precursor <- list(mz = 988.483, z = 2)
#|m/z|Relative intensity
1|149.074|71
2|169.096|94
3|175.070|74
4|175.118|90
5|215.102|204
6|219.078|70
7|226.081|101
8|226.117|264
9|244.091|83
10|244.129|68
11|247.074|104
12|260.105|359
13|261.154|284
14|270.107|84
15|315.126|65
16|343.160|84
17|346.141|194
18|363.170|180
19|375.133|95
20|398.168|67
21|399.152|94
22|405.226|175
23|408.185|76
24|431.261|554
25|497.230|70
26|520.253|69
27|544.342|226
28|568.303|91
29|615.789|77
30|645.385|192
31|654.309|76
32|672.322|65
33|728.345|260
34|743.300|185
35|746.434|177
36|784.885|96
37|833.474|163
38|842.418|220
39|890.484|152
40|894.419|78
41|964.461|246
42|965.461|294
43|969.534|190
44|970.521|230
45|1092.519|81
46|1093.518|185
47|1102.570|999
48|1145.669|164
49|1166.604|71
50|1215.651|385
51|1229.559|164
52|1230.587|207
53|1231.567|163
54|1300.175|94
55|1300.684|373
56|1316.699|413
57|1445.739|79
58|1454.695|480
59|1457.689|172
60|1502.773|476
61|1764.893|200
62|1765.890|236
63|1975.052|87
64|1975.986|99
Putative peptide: VDMQGETIDPGSTTLGINK
Reliability: 99%
Modified residues: none
Calculated mass: 1974.9568 Da
Bond coverage: 14 of 18
Species: Mytilus edulis
Order not fixed by the main ion series: V1-D2, D9-P10, G16-I17, N18-K19
Identified fragments:
  261.154 y2+ +NK
  431.261 y4+ +GI
  544.342 y5+ +L
  645.385 y6+ +T
  746.434 y7+ +T
  833.474 y8+ +S
  890.484 y9+ +G
  1102.570 y11+ +DP
  1215.651 y12+ +I
  1316.699 y13+ +T
  1445.739 y14+ +E
  1502.773 y15+ +G
  215.102 b2+ +VD
  346.141 b3+ +M
  244.129 y2-NH3+
  969.534 y10-H2O+
  970.521 y10-NH3+
  743.300 b7-H2O+
  219.078 internal DM-CO
  247.074 internal DM
  260.105 internal MQ
  270.107 internal DPG
  315.126 internal QGE
  343.160 internal PGST
  375.133 internal DMQ

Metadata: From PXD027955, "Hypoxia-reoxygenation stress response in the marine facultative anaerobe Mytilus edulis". Organism: Mytilus edulis. Protease used: trypsin. The mass spectrometer used for acquisition was Q Exactive.